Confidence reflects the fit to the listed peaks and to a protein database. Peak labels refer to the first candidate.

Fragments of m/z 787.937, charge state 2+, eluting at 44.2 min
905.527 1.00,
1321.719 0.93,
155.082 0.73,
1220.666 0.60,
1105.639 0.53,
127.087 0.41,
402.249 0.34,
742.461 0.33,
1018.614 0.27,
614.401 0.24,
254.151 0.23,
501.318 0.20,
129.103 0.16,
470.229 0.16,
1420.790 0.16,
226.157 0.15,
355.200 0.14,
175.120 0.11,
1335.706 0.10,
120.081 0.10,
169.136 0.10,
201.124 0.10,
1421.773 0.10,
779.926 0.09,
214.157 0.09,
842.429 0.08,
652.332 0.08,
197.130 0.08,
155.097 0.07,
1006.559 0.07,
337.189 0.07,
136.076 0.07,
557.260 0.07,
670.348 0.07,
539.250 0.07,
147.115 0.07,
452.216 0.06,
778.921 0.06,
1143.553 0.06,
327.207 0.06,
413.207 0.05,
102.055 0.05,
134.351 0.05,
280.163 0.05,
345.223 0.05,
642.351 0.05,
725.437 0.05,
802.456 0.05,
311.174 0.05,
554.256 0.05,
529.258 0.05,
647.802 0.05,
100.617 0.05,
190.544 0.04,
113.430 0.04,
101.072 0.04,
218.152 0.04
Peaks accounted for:
101.07: immonium Q
127.09: a2
136.08: immonium Y
155.08: b2
169.14: internal PV-CO
175.12: y1
197.13: internal PV
201.12: internal VT
226.16: a3
254.15: b3
327.21: a4
337.19: b4-H2O
345.22: y3
355.20: b4
402.25: y4
413.21: internal PVTD
452.22: b5-H2O
470.23: b5
501.32: y5
539.25: b6-H2O
557.26: b6
614.40: y6
642.35: a7
652.33: b7-H2O
670.35: b7
725.44: y7-NH3
742.46: y7
778.92: prec-H2O++
905.53: y8
1018.61: y9
1105.64: y10
1220.67: y11
1321.72: y12
1420.79: y13
Possible sequences:
  GPVTDSIYQLVGGLR (very high, 99%)
Matched intensity: 83%
Cleavages seen: 12 of 14
Source protein: Inosine-5'-monophosphate dehydrogenase (guaB, A0A4P6HQZ5)
Order not fixed by the main ion series: G1-P2, G13-L14

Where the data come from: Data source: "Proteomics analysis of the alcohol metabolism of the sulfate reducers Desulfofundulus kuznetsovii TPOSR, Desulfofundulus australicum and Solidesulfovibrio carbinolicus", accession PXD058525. Sample details: material: cells; genotype: wild type; treatment: electron donor: methanol; dose: 20 mM; medium: sulfate basal medium with cobalt and vitamin B12; time: mid-exponential phase. The digest was prepared with trypsin. The mass spectrometer used was Orbitrap Exploris 480, with HCD as the fragmentation method.